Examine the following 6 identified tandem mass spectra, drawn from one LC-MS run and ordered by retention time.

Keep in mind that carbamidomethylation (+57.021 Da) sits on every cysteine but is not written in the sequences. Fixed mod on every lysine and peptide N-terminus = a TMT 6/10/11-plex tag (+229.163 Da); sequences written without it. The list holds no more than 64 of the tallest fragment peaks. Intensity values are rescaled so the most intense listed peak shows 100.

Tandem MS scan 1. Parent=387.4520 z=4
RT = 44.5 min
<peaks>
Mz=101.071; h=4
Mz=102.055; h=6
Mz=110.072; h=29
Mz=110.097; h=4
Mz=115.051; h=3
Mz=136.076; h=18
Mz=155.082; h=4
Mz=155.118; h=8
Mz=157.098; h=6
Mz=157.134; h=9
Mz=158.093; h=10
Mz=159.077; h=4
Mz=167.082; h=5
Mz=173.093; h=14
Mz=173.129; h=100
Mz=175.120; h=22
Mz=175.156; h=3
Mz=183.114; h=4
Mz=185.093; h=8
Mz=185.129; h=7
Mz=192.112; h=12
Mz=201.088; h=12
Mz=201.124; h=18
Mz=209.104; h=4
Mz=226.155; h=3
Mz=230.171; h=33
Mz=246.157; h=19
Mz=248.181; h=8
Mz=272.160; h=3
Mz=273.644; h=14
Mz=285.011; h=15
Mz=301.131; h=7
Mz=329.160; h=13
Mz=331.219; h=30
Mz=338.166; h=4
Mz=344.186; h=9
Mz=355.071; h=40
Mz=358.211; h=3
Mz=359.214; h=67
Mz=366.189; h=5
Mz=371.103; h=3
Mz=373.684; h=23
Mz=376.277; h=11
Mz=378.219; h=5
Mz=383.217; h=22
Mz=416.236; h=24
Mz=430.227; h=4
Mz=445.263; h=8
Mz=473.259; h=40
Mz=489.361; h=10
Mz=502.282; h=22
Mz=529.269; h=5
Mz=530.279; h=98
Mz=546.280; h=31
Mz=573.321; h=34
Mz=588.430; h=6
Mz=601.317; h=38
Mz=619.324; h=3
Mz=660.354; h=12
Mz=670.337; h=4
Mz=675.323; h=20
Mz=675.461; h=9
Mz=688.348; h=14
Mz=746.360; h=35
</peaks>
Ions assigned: 175.12 = y1 +R, 246.16 = y2 +A, 383.22 = y3 +H, 192.11 = y3^2+, 546.28 = y4 +Y, 273.64 = y4^2+, 675.32 = y5 +E, 338.17 = y5^2+, 746.36 = y6 +A, 373.68 = y6^2+, 430.23 = y7^2+ +L, 359.21 = b1 +E, 416.24 = b2 +G, 473.26 = b3 +G, 530.28 = b4 +G, 601.32 = b5 +A, 688.35 = b6 +S, 158.09 = y1-17, 366.19 = y3-17, 329.16 = y5-18^2+, 670.34 = b6-18, 331.22 = a1, 445.26 = a3, 502.28 = a4, 573.32 = a5, 660.35 = a6, 115.05 = GG internal, 157.13 = LA-28 internal, 159.08 = AS internal, 173.09 = AE-28 internal, 173.13 = SL-28 internal, 183.11 = SL-18 internal, 185.13 = LA internal, 201.09 = AE internal, 201.12 = SL internal, 209.10 = HA internal, 272.16 = ASL internal, 301.13 = YH internal, 102.06 = immonium E, 110.07 = immonium H, 136.08 = immonium Y, 230.17 = cleaved tag
Putative IDs:
  EGGGASLAEYHAR: almost certain, 99%
Mass error: +3.2 ppm
Share of listed intensity explained: 84%
Source protein: Apolipoprotein A-I (APOA1, P02648)

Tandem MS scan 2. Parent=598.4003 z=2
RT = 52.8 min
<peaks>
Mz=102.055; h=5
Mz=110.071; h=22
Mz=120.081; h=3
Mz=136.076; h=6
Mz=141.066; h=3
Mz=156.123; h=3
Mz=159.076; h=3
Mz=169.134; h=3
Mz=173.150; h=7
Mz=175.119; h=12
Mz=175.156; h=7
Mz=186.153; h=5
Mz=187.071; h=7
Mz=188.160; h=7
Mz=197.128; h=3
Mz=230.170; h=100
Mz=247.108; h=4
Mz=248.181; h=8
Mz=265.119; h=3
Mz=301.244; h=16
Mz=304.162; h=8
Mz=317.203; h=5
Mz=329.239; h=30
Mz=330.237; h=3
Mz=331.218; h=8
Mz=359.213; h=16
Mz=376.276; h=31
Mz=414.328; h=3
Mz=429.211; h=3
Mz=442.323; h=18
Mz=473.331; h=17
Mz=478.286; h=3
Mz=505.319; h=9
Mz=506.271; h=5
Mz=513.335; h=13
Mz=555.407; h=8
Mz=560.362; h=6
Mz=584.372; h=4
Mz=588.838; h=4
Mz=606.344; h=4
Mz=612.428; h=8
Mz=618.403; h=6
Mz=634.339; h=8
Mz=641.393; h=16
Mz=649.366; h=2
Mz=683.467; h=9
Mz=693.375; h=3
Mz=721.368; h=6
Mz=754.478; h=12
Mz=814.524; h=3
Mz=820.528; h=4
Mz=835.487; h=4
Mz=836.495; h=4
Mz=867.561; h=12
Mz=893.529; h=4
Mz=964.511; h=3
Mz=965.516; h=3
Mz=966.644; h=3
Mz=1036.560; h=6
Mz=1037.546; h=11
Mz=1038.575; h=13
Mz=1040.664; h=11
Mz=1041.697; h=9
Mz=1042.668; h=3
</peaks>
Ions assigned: 376.28 = y1 +K, 513.34 = y2 +H, 584.37 = y3 +A, 641.39 = y4 +G, 754.48 = y5 +L, 867.56 = y6 +I, 329.24 = b1 +V, 442.32 = b2 +I, 555.41 = b3 +L, 612.43 = b4 +G, 683.47 = b5 +A, 820.53 = b6 +H, 301.24 = a1, 414.33 = a2, 110.07 = immonium H, 230.17 = cleaved tag
Putative IDs:
  VILGAHK: almost certain, 99%
Mass error: +0.5 ppm
Share of listed intensity explained: 52%
Source protein: Plasminogen (PLG, P80009)

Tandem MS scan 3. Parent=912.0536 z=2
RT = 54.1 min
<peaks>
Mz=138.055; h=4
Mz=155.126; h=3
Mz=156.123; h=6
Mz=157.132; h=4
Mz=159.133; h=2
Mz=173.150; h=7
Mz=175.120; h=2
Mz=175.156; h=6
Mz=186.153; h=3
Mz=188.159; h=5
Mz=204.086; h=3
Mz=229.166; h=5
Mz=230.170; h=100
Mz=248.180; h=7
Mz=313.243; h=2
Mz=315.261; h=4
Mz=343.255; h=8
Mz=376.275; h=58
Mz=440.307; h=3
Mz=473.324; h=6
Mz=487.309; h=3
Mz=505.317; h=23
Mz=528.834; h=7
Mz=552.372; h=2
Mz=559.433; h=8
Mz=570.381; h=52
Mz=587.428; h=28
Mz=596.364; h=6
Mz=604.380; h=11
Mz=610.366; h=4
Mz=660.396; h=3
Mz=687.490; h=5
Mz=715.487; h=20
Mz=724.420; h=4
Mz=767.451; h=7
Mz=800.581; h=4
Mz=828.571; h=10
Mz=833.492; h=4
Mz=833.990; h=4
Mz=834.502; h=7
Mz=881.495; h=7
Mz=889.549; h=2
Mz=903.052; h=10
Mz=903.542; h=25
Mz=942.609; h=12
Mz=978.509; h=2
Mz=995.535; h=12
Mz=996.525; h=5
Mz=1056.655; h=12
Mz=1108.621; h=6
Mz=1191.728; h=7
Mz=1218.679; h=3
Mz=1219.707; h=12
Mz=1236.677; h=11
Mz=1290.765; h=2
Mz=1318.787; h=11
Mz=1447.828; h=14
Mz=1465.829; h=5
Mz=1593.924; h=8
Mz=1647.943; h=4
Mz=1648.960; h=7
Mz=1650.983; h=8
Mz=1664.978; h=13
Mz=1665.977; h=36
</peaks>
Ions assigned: 376.28 = y1 +K, 505.32 = y2 +E, 604.38 = y3 +V, 767.45 = y4 +Y, 881.50 = y5 +N, 995.54 = y6 +N, 1108.62 = y7 +I, 1236.68 = y8 +Q, 587.43 = b1 +K, 715.49 = b2 +Q, 828.57 = b3 +I, 942.61 = b4 +N, 1056.66 = b5 +N, 528.83 = b5^2+, 1219.71 = b6 +Y, 610.37 = b6^2+, 1318.79 = b7 +V, 1447.83 = b8 +E, 724.42 = b8^2+, 487.31 = y2-18, 978.51 = y6-17, 559.43 = a1, 687.49 = a2, 800.58 = a3, 1191.73 = a6, 903.05 = p-18^2+, 903.54 = p-17^2+, 230.17 = cleaved tag
Putative IDs:
  KQINNYVEK: almost certain, 99%
Mass error: +0.3 ppm
Share of listed intensity explained: 63%

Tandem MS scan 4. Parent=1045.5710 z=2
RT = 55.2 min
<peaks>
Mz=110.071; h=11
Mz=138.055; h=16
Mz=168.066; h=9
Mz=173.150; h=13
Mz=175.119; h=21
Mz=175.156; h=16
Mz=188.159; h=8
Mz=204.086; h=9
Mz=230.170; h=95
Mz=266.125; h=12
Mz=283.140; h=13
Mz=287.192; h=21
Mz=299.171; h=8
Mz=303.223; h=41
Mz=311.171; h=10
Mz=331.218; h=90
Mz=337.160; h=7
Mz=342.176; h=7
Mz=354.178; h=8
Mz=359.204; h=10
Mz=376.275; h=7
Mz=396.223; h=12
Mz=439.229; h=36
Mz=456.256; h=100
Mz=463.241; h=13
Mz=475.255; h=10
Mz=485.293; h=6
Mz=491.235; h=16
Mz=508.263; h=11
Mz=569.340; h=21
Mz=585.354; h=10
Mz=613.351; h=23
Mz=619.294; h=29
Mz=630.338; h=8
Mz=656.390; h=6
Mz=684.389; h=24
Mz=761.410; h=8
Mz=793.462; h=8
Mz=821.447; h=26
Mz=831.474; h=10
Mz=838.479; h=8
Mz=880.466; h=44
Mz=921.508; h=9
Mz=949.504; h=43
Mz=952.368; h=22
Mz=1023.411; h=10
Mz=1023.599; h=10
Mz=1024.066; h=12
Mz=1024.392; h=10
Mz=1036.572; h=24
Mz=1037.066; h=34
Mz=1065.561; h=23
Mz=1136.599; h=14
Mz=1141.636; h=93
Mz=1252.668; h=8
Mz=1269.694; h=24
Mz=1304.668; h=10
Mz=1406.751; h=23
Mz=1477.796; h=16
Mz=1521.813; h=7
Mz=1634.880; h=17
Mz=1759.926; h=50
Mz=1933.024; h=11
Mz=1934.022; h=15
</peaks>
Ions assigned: 175.12 = y1 +R, 359.20 = y3 +PS, 456.26 = y4 +P, 569.34 = y5 +L, 831.47 = y7 +YV, 1141.64 = y10 +PNV, 1269.69 = y11 +Q, 1406.75 = y12 +H, 1477.80 = y13 +A, 1759.93 = y16 +PGQ, 880.47 = y16^2+, 331.22 = b1 +T, 485.29 = b3 +PG, 613.35 = b4 +Q, 684.39 = b5 +A, 821.45 = b6 +H, 949.50 = b7 +Q, 630.34 = b10^2+ +PNV, 1521.81 = b12 +YV, 761.41 = b12^2+, 1634.88 = b13 +L, 342.18 = y3-17, 439.23 = y4-17, 1252.67 = y11-17, 303.22 = a1, 585.35 = a4, 656.39 = a5, 921.51 = a7, 1036.57 = p-18^2+, 1037.07 = p-17^2+, 266.13 = HQ internal, 283.14 = PGQ internal, 311.17 = PNV internal, 337.16 = QAH internal, 354.18 = PGQA internal, 491.24 = PGQAH internal, 619.29 = PGQAHQ internal, 110.07 = immonium H, 230.17 = cleaved tag
Putative IDs:
  TPGQAHQPNVYVLPPSR: almost certain, 99%
Mass error: +0.1 ppm
Share of listed intensity explained: 77%

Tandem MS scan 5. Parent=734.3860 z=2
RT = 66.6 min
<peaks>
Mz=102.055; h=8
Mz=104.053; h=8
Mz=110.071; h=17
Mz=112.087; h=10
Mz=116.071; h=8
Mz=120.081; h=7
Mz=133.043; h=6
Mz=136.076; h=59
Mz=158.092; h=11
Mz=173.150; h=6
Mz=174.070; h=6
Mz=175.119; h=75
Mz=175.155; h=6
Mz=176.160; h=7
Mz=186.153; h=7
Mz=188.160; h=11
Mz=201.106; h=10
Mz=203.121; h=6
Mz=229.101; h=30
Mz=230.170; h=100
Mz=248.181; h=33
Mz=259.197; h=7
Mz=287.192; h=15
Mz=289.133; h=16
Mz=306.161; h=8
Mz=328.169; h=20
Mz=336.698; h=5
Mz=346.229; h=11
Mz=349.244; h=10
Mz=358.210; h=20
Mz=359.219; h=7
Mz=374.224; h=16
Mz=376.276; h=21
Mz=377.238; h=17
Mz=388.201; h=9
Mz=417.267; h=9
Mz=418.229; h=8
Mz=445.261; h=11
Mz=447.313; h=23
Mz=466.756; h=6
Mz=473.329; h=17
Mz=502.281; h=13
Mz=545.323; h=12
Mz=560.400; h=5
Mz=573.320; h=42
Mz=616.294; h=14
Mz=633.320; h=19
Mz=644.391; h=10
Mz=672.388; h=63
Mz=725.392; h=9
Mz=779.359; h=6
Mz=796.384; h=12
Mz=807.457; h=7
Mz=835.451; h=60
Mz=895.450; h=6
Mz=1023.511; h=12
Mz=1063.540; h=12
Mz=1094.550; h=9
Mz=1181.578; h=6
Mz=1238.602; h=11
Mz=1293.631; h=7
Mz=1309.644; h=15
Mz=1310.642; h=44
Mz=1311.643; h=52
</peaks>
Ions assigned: 175.12 = y1 +R, 306.16 = y2 +M, 633.32 = y5 +PMV, 796.38 = y6 +Y, 895.45 = y7 +V, 1023.51 = y9 +GA, 1094.55 = y10 +A, 1181.58 = y11 +S, 287.19 = b1 +G, 374.22 = b2 +S, 445.26 = b3 +A, 502.28 = b4 +G, 573.32 = b5 +A, 672.39 = b6 +V, 835.45 = b7 +Y, 1063.54 = b9 +PM, 158.09 = y1-17, 289.13 = y2-17, 388.20 = y3-17, 616.29 = y5-17, 779.36 = y6-17, 259.20 = a1, 346.23 = a2, 417.27 = a3, 545.32 = a5, 644.39 = a6, 807.46 = a7, 201.11 = PM-28 internal, 229.10 = PM internal, 328.17 = PMV internal, 104.05 = immonium M, 112.09 = immonium R-17, 136.08 = immonium Y, 230.17 = cleaved tag
Putative IDs:
  GSAGAVYPMVMR: almost certain, 99%
Mass error: -0.2 ppm
Share of listed intensity explained: 65%

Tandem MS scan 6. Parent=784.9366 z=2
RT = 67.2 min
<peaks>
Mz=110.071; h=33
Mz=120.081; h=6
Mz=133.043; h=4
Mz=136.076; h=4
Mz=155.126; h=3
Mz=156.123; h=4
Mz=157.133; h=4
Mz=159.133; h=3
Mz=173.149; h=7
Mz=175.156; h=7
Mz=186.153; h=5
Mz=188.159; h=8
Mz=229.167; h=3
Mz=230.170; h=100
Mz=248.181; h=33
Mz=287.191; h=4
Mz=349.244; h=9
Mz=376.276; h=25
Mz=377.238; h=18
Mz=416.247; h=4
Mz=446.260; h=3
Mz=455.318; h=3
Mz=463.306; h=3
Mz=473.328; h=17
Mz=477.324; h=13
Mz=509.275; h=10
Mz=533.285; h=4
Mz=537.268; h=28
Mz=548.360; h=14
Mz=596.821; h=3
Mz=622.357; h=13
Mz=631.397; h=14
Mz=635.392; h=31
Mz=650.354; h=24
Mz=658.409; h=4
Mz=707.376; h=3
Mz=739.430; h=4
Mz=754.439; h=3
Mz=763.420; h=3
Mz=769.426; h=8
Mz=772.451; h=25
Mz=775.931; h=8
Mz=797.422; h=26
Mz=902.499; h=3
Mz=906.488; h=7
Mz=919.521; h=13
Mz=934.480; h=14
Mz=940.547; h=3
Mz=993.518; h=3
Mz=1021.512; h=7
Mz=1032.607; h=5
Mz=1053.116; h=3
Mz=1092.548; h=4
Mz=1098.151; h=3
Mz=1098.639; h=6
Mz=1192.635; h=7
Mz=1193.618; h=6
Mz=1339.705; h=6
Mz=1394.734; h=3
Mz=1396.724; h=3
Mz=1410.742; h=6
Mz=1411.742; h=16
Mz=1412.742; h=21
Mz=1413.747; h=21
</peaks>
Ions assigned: 376.28 = y1 +K, 477.32 = y2 +T, 548.36 = y3 +A, 635.39 = y4 +S, 772.45 = y5 +H, 919.52 = y6 +F, 1032.61 = y7 +L, 1192.64 = y8 +C, 596.82 = y8^2+, 377.24 = b1 +F, 537.27 = b2 +C, 650.35 = b3 +L, 797.42 = b4 +F, 934.48 = b5 +H, 1021.51 = b6 +S, 1092.55 = b7 +A, 754.44 = y5-18, 902.50 = y6-17, 349.24 = a1, 509.28 = a2, 622.36 = a3, 769.43 = a4, 906.49 = a5, 993.52 = a6, 775.93 = p-18^2+, 110.07 = immonium H, 120.08 = immonium F, 133.04 = immonium C(cam), 230.17 = cleaved tag
Putative IDs:
  FCLFHSATK: almost certain, 99%
Mass error: -0.0 ppm
Share of listed intensity explained: 66%

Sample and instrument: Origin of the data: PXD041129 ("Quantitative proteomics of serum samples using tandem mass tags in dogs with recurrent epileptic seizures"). The sample under study is from Canis lupus. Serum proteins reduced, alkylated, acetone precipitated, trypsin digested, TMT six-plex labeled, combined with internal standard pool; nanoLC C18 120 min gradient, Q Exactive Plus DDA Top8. Recorded for this sample: material: serum. The enzyme used for digestion was trypsin.